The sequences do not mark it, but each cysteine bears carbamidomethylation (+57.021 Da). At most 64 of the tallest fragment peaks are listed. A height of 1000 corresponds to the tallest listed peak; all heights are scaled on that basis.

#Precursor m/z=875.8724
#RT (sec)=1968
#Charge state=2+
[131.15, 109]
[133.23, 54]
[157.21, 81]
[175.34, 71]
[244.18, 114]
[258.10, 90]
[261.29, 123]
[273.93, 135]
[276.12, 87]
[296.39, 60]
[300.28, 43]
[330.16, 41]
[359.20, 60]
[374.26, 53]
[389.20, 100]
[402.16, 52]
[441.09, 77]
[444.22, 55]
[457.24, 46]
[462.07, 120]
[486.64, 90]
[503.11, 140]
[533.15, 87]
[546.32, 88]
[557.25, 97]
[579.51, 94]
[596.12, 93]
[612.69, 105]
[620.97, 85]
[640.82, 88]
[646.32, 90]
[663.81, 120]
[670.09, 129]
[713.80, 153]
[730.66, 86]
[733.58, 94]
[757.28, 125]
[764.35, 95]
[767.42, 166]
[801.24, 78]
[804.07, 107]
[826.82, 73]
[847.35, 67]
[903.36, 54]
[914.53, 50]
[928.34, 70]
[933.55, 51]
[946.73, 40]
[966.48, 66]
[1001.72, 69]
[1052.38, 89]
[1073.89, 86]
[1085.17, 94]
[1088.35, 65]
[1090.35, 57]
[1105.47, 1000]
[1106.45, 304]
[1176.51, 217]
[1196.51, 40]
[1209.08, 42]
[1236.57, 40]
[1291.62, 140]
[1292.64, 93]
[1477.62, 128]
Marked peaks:
* 1105.47 = y9
* 1106.45 = y9 iso1
* 1176.51 = y10
* 1291.62 = y11
* 1477.62 = y13
* 389.20 = b3
* 557.25 = b5-H2O
* 764.35 = y6
* 1292.64 = y11 iso1
* 258.10 = y2-H2O
* 646.32 = b6
* 276.12 = y2
Possible identities:
1. ICDADAPEDQCTVTR [0.99]
Mods: only the fixed ones; Calculated mass: 1749.7298 Da; Precursor mass error: +0.3 ppm; Explained intensity: 36%; Stretches of unproven order: I1-C2, P7-D9, Q10-V13, T14-R15

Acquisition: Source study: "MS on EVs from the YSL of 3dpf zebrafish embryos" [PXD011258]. This one is from Danio rerio. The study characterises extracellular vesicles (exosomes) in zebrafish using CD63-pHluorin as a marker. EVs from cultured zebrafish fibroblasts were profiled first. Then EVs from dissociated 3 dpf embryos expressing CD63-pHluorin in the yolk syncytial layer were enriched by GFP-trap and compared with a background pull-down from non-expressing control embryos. Experimental condition: material: extracellular vesicles. Digest: trypsin. Fragmentation was carried out by HCD, with LTQ Orbitrap as the instrument. Fragment m/z values are accurate only to about 0.5.